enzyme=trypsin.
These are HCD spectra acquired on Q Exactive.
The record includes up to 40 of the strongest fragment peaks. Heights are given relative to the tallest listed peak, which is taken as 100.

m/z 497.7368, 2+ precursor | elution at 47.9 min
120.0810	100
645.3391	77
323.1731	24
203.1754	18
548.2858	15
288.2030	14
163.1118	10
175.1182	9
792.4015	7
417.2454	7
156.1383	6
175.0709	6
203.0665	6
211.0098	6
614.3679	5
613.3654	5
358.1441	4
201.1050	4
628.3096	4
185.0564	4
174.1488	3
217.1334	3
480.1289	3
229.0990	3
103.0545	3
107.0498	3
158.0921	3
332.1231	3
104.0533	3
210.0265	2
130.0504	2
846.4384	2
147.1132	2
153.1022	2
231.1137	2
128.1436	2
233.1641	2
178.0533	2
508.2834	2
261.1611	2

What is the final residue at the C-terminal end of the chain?
Arginine, R.

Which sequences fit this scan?
DSFPMEIR
ID confidence: fairly confident, 90%
Lower-ranked matches: DSFPMELR (doubtful, 10%)
The I/L forms fit the peaks equally well.

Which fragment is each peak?
Imm-M at 104.05, Imm-F at 120.08, y1-NH3 at 158.09, a2 at 175.07, y1 at 175.12, b2-H2O at 185.06, int(PM-CO) at 201.11, b2 at 203.07, int(PM) at 229.10, y2 at 288.20, y5 2+ at 323.17, b3-H2O at 332.12, int(PME) at 358.14, y3 at 417.25, y4 at 548.29, y5-NH3 at 628.31, y5 at 645.34, y6 at 792.40

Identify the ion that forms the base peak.
That peak, m/z 120.0810, is Imm-F: the immonium ion of phenylalanine.

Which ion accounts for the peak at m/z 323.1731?
Assignment for m/z 323.1731: y5 2+, i.e. the last 5 residues (PMEIR), charge 2+.